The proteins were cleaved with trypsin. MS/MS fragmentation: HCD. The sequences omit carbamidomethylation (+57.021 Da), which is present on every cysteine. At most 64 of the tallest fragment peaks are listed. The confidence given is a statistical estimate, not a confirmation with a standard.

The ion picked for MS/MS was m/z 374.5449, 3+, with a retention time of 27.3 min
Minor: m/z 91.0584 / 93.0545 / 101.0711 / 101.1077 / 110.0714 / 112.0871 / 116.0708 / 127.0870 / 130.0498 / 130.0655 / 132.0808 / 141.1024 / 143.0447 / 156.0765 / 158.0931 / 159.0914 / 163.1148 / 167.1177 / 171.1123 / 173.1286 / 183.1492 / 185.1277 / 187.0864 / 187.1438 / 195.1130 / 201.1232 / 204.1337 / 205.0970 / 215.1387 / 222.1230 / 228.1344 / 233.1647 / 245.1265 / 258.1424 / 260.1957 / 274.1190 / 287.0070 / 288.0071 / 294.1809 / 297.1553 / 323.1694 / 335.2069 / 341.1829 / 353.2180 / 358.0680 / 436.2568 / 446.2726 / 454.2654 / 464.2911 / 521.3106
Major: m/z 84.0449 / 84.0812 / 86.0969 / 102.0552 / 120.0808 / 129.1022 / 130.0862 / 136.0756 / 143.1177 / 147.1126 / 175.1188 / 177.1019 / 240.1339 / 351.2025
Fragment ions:
147.11  y1
294.18  y2
351.20  y3
464.29  y4
521.31  y5
258.14  b2
129.10  y1-H2O
130.09  y1-NH3
446.27  y4-H2O
240.13  b2-H2O
353.22  b3-H2O
454.27  b4-H2O
102.06  a1
143.12  internal GL-CO
171.11  internal GL
177.10  internal GF-CO
187.14  internal LT-CO
205.10  internal GF
215.14  internal LT
228.13  internal GLG
84.04  immonium E-H2O
84.08  immonium K-NH3
86.10  immonium L/I
101.11  immonium K
120.08  immonium F
Candidate: EKLTEGLGFK, 0.99
PTMs: none
Monoisotopic mass: 1120.6128 Da
Precursor mass error: +0.0 ppm
Intensity explained: 74%
Cleavages seen: 6 of 9
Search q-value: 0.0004
Precursor neutral mass: 1120.613 Da